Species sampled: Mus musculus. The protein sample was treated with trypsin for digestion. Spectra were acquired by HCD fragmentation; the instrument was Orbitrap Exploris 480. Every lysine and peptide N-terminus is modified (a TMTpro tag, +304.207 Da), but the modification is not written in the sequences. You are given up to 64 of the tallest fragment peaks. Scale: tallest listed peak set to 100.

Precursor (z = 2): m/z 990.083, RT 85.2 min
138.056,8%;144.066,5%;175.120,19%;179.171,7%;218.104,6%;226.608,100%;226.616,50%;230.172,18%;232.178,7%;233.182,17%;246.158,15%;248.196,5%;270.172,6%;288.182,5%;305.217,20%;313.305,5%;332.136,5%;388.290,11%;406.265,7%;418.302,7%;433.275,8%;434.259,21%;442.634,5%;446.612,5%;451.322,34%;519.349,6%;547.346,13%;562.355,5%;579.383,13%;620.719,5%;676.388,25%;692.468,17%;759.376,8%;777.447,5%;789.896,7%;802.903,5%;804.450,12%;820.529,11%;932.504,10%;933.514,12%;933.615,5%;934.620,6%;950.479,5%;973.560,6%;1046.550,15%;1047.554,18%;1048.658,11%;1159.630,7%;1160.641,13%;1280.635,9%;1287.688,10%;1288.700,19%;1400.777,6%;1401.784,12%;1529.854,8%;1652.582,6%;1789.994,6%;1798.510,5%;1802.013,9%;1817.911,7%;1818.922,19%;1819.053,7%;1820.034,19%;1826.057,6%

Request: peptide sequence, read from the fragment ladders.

The precursor ion (m/z 990.083, charge 2+) has a neutral mass of 1978.151 Da.

y fragments, read from the C-terminus, starting with one water and one proton (19.018):
y1 451.322: +432.304 = K(+304.21)
y2 579.383: +128.061 = Q
y3 692.468: +113.085 = L/I
y4 820.529: +128.061 = Q
y5 933.615: +113.086 = L/I
Going from the last y ion to the whole peptide (MH+): 1045.54 = an unassigned stretch

b series, reading in from the N-terminus, initial value a proton (1.007):
b1 434.259: +433.252 = E with the terminal +304.21
b2 547.346: +113.087 = L/I
b3 676.388: +129.042 = E
b4 804.450: +128.062 = Q
b5 932.504: +128.054 = Q
b6 1046.550: +114.046 = N
b7 1159.630: +113.080 = L/I
b8 1287.688: +128.058 = Q
b9 1400.777: +113.089 = L/I
Gap from the last b ion to MH+ - H2O: 560.37 = a gap, perhaps K(+304.21) + Q

Peptide matched to the spectrum: ELEQQNLQLQK, computed mass 1978.134 Da. The mass differences alone cannot distinguish L from I.

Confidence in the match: 0.99
Explained peaks:
y(1)	451.32
b(3)	676.39
b(1)	434.26
intact tag	305.22
b(6) 13C	1047.55
y(3)	692.47
b(6)	1046.55
y(2)	579.38
b(2)	547.35
b(4)	804.45
b(5) 13C	933.51
y(4)	820.53
b(5)	932.50
b(8)	1287.69
b(7)	1159.63
a(1)	406.27
y(5) 13C	934.62
b(9)	1400.78
a(2)	519.35
y(2)-NH3	562.36
y(5)	933.62